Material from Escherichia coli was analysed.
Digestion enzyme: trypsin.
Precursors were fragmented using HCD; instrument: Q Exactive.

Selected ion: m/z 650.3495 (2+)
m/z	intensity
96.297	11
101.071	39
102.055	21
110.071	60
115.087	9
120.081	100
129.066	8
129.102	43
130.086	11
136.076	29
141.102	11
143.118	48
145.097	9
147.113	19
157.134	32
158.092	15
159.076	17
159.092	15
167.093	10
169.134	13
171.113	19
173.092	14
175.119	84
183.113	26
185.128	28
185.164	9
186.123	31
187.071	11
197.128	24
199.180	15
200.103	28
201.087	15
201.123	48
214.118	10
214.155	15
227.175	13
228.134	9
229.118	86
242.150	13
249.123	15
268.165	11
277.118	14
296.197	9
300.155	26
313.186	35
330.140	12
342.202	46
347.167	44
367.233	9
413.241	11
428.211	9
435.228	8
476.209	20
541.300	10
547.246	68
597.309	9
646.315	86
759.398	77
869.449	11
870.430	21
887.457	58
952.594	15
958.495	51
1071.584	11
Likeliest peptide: LDLAQLVAEGDR (0.99)
Modifications: none; Molecular formula: C55H94N16O20; Bond coverage: 9 of 11; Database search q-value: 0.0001
Explained peaks:
96.297	11	?
101.071	39	Imm-Q
102.055	21	Imm-E
110.071	60	?
115.087	9	?
120.081	100	?
129.066	8	?
129.102	43	?
130.086	11	?
136.076	29	?
141.102	11	?
143.118	48	internal-VA-CO
145.097	9	?
147.113	19	?
157.134	32	internal-LA-CO
158.092	15	y1-NH3
159.076	17	internal-EG-CO
159.092	15	?
167.093	10	?
169.134	13	?
171.113	19	internal-VA
173.092	14	internal-AE-CO
175.119	84	y1
183.113	26	?
185.128	28	internal-LA
185.164	9	?
186.123	31	?
187.071	11	internal-EG
197.128	24	?
199.180	15	?
200.103	28	internal-AQ
201.087	15	internal-AE
201.123	48	a2
214.118	10	?
214.155	15	internal-QL-CO
227.175	13	?
228.134	9	?
229.118	86	b2
242.150	13	internal-QL
249.123	15	?
268.165	11	?
277.118	14	?
296.197	9	?
300.155	26	internal-DLA
313.186	35	internal-LAQ
330.140	12	y3-NH3
342.202	46	b3
347.167	44	y3
367.233	9	?
413.241	11	b4
428.211	9	internal-DLAQ
435.228	8	y8-H2O++
476.209	20	y4
541.300	10	b5
547.246	68	y5
597.309	9	?
646.315	86	y6
759.398	77	y7
869.449	11	y8-H2O
870.430	21	y8-NH3
887.457	58	y8
952.594	15	?
958.495	51	y9
1071.584	11	y10